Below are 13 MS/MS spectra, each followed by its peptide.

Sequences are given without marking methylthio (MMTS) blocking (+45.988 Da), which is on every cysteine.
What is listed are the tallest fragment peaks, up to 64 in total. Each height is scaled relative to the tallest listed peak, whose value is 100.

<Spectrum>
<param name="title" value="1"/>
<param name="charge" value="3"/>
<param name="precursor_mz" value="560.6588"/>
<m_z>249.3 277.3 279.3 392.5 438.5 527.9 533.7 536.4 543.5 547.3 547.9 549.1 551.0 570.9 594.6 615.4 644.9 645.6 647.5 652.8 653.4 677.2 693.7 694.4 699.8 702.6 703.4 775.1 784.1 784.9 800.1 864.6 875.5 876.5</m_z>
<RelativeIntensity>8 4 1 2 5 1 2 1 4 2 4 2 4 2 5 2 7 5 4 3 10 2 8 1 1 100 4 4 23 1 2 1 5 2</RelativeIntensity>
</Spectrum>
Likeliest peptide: LYDTAIKPLELLYK (prob. 99%)
Peak labels: y12^2 at 702.6 | y13^2 at 784.1 | a2 at 249.3 | y11^2 at 644.9 | y7 at 875.5 | y10^2 at 594.6 | y7^2 at 438.5 | b2 at 277.3 | y5-18 at 647.5 | y13-18^2 at 775.1 | y7 isotope at 876.5

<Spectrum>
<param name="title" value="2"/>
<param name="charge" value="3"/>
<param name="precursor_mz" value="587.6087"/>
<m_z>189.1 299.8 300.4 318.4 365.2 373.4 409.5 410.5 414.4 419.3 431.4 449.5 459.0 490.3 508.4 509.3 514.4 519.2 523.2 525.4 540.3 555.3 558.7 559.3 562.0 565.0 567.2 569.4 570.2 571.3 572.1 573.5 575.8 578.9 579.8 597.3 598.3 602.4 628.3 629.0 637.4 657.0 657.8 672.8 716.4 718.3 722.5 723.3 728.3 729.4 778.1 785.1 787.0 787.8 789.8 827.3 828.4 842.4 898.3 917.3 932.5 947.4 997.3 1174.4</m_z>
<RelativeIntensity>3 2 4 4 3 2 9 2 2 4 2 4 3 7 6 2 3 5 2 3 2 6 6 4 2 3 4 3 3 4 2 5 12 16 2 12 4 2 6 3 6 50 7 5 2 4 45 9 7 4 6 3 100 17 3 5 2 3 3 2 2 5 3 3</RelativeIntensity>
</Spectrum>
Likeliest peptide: STEMGVESIVMGMPHR (prob. 99%)
Peak labels: y14^2 at 787.0 | y12^2 at 657.0 | y13^2 at 722.5 | y10^2 at 578.9 | y5 at 597.3 | y3 at 409.5 | y6 at 728.3 | b3 at 318.4 | y5 isotope at 598.3 | y6 isotope at 729.4 | y9^2 at 514.4 | b2 at 189.1 | y4 at 540.3 | y3 isotope at 410.5

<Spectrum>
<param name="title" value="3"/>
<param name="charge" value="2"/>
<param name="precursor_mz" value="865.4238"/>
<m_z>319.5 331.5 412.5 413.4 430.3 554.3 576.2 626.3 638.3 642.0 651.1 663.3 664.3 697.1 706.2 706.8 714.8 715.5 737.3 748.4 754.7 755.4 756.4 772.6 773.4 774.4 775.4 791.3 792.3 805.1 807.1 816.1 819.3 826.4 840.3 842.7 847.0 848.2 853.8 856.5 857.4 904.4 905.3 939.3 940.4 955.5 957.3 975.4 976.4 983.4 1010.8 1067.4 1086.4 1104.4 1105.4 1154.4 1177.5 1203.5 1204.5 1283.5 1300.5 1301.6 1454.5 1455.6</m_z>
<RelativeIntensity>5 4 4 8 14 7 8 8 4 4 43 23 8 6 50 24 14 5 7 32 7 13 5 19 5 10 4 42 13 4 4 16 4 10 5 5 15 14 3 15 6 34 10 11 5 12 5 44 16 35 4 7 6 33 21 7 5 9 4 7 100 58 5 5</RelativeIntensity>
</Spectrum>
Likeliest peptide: VSDQPVEAIQSYHEK (prob. 99%)
Peak labels: y11 at 1300.5 | y11 isotope at 1301.6 | y8 at 975.4 | y11^2 at 651.1 | y6 at 791.3 | y7 at 904.4 | y9 at 1104.4 | y5 at 663.3 | y9 isotope at 1105.4 | y13^2 at 772.6 | y8 isotope at 976.4 | y14^2 at 816.1 | p-18^2 at 856.5 | y12^2 at 714.8 | b4 at 430.3 | b7 at 755.4 | y6 isotope at 792.3 | b9 at 939.3 | y7 isotope at 905.3 | b8 at 826.4 | y6-17 at 774.4 | y10 at 1203.5 | y4 at 576.2 | b6 at 626.3 | y5 isotope at 664.3 | y11-17 at 1283.5 | b7-18 at 737.3 | b10 at 1067.4 | b11 at 1154.4 | y9-18 at 1086.4 | b13 at 1454.5 | b9 isotope at 940.4 | y8-18 at 957.3 | b13 isotope at 1455.6 | b7 isotope at 756.4 | y6-17 isotope at 775.4 | y10 isotope at 1204.5

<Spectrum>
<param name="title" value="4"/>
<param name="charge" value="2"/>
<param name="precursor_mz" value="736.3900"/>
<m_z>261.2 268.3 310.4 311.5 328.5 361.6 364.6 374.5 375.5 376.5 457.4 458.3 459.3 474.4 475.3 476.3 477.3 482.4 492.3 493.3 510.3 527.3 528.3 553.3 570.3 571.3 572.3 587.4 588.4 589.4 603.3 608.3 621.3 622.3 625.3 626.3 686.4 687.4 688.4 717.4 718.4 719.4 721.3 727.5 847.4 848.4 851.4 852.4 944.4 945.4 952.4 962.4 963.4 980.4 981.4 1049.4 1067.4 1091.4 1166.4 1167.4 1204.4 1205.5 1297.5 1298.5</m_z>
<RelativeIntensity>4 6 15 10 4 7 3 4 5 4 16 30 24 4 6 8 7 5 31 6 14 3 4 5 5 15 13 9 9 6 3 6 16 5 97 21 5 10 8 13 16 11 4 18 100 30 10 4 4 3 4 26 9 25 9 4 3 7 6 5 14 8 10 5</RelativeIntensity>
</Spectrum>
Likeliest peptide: [Gln->pyro-Glu]-QRIEDLIESVMR (prob. 90%)
Peak labels: y7 at 847.4 | b5 at 625.3 | y4 at 492.3 | y7 isotope at 848.4 | y8 at 962.4 | b8 at 980.4 | b5 isotope at 626.3 | p-18^2 at 727.5 | y5 at 621.3 | b4 at 510.3 | y10 at 1204.4 | y6-17 at 717.4 | b11 at 1297.5 | b7 at 851.4 | b8 isotope at 981.4 | y10 isotope at 1205.5 | y9 at 1091.4 | b5-17 at 608.3 | b10 at 1166.4 | y4-17 at 475.3 | b2 at 268.3 | b11 isotope at 1298.5 | b10 isotope at 1167.4 | y5 isotope at 622.3 | b7 isotope at 852.4 | b9-18 at 1049.4 | b6-17 at 721.3 | a8 at 952.4 | y8-18 at 944.4 | b9 at 1067.4 | y5-18 at 603.3

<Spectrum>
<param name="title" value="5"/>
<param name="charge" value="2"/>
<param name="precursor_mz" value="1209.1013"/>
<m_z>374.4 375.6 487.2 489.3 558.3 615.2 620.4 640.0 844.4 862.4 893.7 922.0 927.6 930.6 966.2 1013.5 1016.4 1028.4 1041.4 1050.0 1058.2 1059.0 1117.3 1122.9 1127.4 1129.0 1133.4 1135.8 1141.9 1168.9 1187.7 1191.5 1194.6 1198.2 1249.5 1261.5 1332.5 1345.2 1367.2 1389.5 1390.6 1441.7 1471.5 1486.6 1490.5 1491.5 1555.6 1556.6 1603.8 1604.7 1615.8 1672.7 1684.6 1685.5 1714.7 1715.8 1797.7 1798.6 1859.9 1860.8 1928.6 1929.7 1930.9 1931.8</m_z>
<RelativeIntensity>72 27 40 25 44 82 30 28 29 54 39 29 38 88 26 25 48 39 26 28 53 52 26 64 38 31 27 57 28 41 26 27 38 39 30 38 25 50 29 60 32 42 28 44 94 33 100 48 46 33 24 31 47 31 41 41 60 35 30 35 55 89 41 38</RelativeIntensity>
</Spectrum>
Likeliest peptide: [Acetyl]-MEALAGAQLTGAQRDELMDQVK (prob. 90%)
Peak labels: b15 at 1555.6 | y13 at 1490.5 | y17^2 at 930.6 | b6 at 615.2 | b17 at 1797.7 | y12 at 1389.5 | b18 at 1928.6 | y7 at 862.4 | y20^2 at 1058.2 | b15 isotope at 1556.6 | b16 at 1684.6 | y14 at 1603.8 | b5 at 558.3 | y18 at 1930.9 | b4 at 487.2 | b10 at 1028.4 | y10 at 1261.5 | y18 isotope at 1931.8 | b9 at 927.6 | b17 isotope at 1798.6 | y17 isotope at 1860.8 | y13 isotope at 1491.5 | y14 isotope at 1604.7 | y12 isotope at 1390.6 | b16 isotope at 1685.5 | y17 at 1859.9 | y5 at 620.4 | y7-18 at 844.4 | y9 at 1133.4 | y18^2 at 966.2 | y11 at 1332.5 | y19-18^2 or b19-18^2 at 1013.5 | y4 at 489.3

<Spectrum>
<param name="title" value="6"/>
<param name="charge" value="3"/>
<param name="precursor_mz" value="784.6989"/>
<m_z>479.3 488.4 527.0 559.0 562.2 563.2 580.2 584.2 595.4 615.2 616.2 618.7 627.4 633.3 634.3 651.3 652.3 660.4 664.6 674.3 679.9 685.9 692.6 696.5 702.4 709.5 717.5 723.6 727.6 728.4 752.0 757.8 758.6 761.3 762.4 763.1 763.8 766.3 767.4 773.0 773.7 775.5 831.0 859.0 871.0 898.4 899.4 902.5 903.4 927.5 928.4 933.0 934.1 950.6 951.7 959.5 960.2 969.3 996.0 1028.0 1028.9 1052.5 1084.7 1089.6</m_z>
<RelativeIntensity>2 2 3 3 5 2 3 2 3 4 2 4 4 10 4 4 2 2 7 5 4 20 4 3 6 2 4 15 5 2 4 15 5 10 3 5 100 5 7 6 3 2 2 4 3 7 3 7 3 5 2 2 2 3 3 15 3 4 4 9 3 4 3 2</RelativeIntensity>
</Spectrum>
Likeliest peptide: ALLHNSHYYHM[Oxidation]AHSGELAER (prob. 99%)
Peak labels: y17^3 at 685.9 | y18^3 at 723.6 | y16^2 at 959.5 | y7 at 761.3 | y17^2 at 1028.0 | y8 at 898.4 | y6 at 674.3 | y7 isotope at 762.4 | y8 isotope at 899.4

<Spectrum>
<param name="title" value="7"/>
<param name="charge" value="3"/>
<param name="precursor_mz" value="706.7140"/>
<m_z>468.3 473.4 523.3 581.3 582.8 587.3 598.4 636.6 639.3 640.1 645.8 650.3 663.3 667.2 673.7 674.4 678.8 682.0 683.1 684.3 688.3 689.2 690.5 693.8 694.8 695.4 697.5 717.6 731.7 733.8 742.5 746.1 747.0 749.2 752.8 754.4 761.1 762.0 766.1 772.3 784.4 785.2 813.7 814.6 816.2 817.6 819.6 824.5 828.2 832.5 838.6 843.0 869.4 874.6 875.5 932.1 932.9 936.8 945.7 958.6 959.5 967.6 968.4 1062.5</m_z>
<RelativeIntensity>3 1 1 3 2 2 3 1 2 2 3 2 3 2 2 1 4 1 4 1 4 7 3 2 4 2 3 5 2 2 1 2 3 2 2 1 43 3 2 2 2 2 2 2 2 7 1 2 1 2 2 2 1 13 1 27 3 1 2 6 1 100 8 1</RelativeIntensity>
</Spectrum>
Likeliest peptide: ALADNISGVILFHESLYQK (prob. 99%)
Peak labels: y17^2 at 967.6 | y13^2 at 761.1 | y16^2 at 932.1 | y15^2 at 874.6 | y14^2 at 817.6 | y12^2 at 717.6 | b6-17 at 581.3 | b6 at 598.4

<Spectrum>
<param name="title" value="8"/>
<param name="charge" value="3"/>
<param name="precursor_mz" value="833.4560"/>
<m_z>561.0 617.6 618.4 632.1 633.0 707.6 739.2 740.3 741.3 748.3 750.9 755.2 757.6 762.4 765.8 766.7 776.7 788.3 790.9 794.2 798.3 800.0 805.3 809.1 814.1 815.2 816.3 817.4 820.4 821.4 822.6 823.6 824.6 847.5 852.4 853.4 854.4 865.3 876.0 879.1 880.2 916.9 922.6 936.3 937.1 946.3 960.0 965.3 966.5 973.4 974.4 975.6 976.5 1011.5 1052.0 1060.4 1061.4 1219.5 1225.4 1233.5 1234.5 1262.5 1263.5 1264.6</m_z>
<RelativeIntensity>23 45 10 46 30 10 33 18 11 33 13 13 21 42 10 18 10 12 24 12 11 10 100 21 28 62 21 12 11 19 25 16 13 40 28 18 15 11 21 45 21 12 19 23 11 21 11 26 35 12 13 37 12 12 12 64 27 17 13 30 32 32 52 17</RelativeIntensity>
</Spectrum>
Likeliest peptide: GPGLVLAFGQGEVGQLGLGPDIFEK (prob. 90%)
Peak labels: y7 at 805.3 | b16^2 at 762.4 | b18^2 at 847.5 | y9 at 975.6 | y6 at 748.3 | b17^2 at 790.9 | y18^2 at 946.3 | b19^2 at 876.0 | b10-18 at 922.6 | b8 at 755.2 | y9 isotope at 976.5 | y7-17 at 788.3

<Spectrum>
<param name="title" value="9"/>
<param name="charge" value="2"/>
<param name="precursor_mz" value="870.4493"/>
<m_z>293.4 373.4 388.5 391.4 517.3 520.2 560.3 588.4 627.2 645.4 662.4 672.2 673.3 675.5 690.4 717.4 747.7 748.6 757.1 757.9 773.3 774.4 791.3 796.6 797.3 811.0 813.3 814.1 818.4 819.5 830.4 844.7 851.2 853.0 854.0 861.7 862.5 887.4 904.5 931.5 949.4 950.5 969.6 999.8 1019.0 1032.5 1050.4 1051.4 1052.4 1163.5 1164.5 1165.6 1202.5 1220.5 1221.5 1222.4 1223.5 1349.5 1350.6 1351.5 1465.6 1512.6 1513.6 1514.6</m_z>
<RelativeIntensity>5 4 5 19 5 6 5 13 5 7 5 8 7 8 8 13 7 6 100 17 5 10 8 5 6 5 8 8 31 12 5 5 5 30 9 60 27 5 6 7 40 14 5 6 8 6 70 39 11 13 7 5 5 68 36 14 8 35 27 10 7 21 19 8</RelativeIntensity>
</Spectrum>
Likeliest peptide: NLYEGLTMTEAELKK (prob. 99%)
Peak labels: y13^2 at 757.1 | y9 at 1050.4 | y11 at 1220.5 | p-18^2 at 861.7 | y8 at 949.4 | y9 isotope at 1051.4 | y11 isotope at 1221.5 | y12 at 1349.5 | y7 at 818.4 | y12 isotope at 1350.6 | y13 at 1512.6 | y13 isotope at 1513.6 | y8 isotope at 950.5 | y6 at 717.4 | y10 at 1163.5 | y5 at 588.4 | y7 isotope at 819.5 | b7-17 at 774.4 | y14^2 at 813.3 | b7 at 791.3 | y12^2 at 675.5 | b6-18 at 672.2 | b6 at 690.4 | y8-18 at 931.5 | y10 isotope at 1164.5 | b13 at 1465.6 | y9-18 at 1032.5 | b4 at 520.2 | b8-18 at 904.5 | a6 at 662.4 | b5-17 at 560.3 | b7-18 at 773.3 | y11-18 at 1202.5 | y4 at 517.3

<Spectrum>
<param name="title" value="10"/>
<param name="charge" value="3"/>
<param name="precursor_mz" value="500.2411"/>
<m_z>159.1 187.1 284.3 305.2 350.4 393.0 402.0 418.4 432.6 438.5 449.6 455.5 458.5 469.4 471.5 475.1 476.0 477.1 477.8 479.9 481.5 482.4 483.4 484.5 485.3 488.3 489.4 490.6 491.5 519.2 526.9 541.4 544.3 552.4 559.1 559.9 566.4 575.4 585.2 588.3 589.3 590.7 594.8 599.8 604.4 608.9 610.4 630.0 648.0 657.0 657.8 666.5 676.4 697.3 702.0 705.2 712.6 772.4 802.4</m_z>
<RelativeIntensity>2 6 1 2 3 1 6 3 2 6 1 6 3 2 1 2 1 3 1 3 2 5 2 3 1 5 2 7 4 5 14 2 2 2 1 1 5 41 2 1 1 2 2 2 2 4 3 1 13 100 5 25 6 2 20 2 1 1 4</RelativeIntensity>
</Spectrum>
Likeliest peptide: GEYPHLPWTNER (prob. 99%)
Peak labels: y10^2 at 657.0 | y9^2 at 575.4 | y8^2 at 526.9 | y10-18^2 at 648.0 | y6^2 at 402.0 | b2 at 187.1 | y4 at 519.2 | y6 at 802.4 | y3 at 418.4 | y7^2 at 458.5 | b9^2 at 541.4

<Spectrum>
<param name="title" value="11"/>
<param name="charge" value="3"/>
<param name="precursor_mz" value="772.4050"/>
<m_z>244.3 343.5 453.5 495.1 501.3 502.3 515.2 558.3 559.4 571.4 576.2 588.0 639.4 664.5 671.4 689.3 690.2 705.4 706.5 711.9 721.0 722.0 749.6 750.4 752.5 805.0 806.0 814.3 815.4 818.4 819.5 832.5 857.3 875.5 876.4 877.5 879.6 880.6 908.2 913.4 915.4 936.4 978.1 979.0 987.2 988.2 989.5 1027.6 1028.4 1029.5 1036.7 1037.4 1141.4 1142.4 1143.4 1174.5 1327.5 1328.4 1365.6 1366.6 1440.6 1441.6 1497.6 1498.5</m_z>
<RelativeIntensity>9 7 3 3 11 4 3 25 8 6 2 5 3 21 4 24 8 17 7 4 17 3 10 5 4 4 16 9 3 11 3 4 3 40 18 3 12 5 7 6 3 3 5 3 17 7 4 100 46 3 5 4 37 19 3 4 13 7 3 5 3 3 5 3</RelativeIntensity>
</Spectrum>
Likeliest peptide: MGEEELPELIWIGLFGGTVPK (prob. 99%)
Peak labels: b19-18^2 at 1027.6 | b9 at 1028.4 | y9 at 875.5 | b10 at 1141.4 | y6 at 558.3 | b6 at 689.3 | b11^2 at 664.5 | b10 isotope at 1142.4 | y9 isotope at 876.4 | b12^2 at 721.0 | b18^2 at 987.2 | y7 at 705.4 | b14^2 at 806.0 | b11 at 1327.5 | b15^2 at 879.6 | y5 at 501.3 | y8 at 818.4 | b13^2 at 749.6 | y2 at 244.3 | y15^2 at 814.3 | y6 isotope at 559.4 | b6 isotope at 690.2 | b11 isotope at 1328.4 | y7 isotope at 706.5 | b10^2 at 571.4 | y11^2 at 588.0 | b18-18^2 at 978.1 | b19^2 at 1036.7 | b13 at 1497.6 | y15-18^2 at 805.0 | y5 isotope at 502.3 | y11 at 1174.5 | b12-18^2 at 711.9 | b9 isotope at 1029.5 | y8 isotope at 819.5 | b13 isotope at 1498.5 | b12 at 1440.6 | b8 at 915.4 | b17^2 at 936.4 | b5 at 576.2

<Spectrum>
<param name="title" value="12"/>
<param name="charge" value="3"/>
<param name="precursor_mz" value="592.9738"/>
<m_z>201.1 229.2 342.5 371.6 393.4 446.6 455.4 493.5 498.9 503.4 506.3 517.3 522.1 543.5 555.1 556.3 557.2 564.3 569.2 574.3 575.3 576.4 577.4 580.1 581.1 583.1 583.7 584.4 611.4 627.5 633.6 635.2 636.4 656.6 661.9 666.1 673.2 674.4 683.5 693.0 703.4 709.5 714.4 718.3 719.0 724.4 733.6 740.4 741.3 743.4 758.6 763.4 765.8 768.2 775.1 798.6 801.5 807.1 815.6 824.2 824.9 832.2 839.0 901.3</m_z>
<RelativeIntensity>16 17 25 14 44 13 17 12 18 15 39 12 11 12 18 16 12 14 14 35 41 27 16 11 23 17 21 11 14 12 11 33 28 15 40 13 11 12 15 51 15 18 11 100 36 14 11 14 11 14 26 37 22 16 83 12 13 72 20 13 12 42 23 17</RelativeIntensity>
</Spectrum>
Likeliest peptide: DLILTDETLQEIMSR (prob. 99%)
Peak labels: y12^2 at 718.3 | y13^2 at 775.1 | b12^2 at 693.0 | y3 at 393.4 | y11^2 at 661.9 | y4 at 506.3 | y6 at 763.4 | y5 at 635.2 | b13^2 at 758.6 | b4 at 455.4 | b2 at 229.2 | a2 at 201.1 | y10^2 at 611.4

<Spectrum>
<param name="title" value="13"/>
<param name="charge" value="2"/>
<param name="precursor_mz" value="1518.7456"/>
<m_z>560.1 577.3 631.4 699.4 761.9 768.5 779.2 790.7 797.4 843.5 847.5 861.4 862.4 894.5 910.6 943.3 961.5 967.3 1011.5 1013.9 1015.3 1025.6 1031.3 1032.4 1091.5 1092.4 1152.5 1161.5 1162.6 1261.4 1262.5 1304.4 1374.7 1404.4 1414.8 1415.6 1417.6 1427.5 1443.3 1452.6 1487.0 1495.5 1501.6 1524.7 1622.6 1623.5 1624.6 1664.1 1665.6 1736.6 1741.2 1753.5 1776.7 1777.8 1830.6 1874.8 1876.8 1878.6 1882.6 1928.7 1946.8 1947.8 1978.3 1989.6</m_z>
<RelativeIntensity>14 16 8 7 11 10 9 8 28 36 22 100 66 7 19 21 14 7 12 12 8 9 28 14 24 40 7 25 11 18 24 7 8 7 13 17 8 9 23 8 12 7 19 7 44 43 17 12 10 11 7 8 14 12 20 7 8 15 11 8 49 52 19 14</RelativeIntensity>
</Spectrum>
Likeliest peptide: AIFEALDAEMPLIVCITEGIPQQDM[Oxidation]VK (prob. 90%)
Peak labels: y7 at 861.4 | y7 isotope at 862.4 | y14 at 1622.6 | y14 isotope at 1623.5 | y9 at 1031.3 | b10 at 1091.5 | y11 at 1261.4 | y9 isotope at 1032.4 | y25-18^2 at 1417.6 | y17-17 at 1928.7 | y12 at 1374.7 | b17 at 1876.8 | b14-18 at 1495.5

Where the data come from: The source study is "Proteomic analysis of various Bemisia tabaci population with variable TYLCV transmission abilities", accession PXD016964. organism=Bemisia tabaci. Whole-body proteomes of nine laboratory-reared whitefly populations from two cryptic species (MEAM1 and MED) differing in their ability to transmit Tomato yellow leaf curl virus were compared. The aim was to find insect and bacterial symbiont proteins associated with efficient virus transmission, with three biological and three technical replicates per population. Sample details: material: whole adult insects; medium: cotton seedlings. The peptides result from digestion with trypsin. Acquisition was done on LTQ Orbitrap Velos. Low-resolution MS/MS; allow 0.5 m/z on fragment masses.